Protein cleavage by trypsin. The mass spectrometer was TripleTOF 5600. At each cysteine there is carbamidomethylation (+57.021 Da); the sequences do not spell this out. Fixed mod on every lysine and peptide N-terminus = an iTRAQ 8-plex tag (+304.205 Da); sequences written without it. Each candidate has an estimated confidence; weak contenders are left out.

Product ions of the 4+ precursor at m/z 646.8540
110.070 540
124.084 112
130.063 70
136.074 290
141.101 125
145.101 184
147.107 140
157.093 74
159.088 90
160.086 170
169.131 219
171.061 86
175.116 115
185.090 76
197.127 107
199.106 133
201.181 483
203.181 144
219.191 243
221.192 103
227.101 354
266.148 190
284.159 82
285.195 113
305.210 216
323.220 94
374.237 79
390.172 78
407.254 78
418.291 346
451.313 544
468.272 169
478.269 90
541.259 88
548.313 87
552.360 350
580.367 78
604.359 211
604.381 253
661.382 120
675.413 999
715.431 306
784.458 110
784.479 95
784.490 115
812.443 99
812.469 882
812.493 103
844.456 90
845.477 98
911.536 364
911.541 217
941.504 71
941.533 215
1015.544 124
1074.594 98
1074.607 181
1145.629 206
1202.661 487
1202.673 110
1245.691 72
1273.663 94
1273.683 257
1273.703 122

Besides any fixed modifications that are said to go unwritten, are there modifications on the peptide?
No modifications to list.

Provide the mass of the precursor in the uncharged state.
The expression (m/z − 1.00728) × 4 evaluates to 2583.387 Da.

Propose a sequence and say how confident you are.
LWAHVYAGAPVSSPEYTK
Estimated probability: 0.99
Runners-up: n/a

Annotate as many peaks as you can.
y1 at 451.313; y2 at 552.360; y3 at 715.431; y4 at 844.456; y5 at 941.533; b1 at 418.291; b2 at 604.381; b3 at 675.413; b4 at 812.469; b5 at 911.541; b6 at 1074.607; b7 at 1145.629; b8 at 1202.661; b9 at 1273.703; a4 at 784.479; internal PV at 197.127; internal PE-28 at 199.106; internal PE at 227.101; internal PVS-18 at 266.148; internal PVS at 284.159; immonium H at 110.070; immonium Y at 136.074; whole tag at 305.210